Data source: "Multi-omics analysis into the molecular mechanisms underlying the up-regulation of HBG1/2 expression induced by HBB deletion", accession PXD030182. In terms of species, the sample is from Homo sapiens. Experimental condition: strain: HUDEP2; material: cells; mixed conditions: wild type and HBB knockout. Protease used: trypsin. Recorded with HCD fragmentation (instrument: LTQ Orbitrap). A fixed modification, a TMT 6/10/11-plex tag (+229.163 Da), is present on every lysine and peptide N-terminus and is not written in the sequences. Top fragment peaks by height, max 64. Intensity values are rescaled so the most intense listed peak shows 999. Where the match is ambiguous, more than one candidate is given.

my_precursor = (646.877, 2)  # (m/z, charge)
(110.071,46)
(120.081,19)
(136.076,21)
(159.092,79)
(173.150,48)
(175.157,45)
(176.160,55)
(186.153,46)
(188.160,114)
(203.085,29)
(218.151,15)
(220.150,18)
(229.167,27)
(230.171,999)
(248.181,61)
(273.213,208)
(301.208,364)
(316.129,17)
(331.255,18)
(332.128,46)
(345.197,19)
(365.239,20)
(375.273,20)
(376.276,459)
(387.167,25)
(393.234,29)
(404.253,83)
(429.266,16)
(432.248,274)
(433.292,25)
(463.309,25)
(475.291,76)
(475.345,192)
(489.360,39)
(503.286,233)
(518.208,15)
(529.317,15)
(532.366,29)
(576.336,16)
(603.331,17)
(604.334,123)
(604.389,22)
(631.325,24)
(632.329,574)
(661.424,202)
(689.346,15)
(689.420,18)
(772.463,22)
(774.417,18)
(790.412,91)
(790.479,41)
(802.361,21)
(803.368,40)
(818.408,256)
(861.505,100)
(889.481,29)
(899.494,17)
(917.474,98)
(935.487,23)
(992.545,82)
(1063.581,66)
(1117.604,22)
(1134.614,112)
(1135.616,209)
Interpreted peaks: 376.28 [y1] | 475.35 [y2] | 661.42 [y3] | 861.51 [y5] | 992.55 [y6] | 301.21 [b1] | 432.25 [b2] | 503.29 [b3] | 632.33 [b4] | 818.41 [b5] | 917.47 [b6] | 772.46 [y4-H2O] | 273.21 [a1] | 404.25 [a2] | 475.29 [a3] | 604.33 [a4] | 790.41 [a5] | 889.48 [a6] | 203.09 [MA internal] | 316.13 [EW internal] | 332.13 [MAE internal] | 387.17 [AEW internal] | 518.21 [MAEW internal] | 159.09 [immonium W] | 230.17 [cleaved tag]
Proposed sequence: AMAEWVK
ID confidence: almost certain
Mods: only the fixed ones | Calculated mass: 1291.7364 Da | Cleavages seen: 6 of 6 | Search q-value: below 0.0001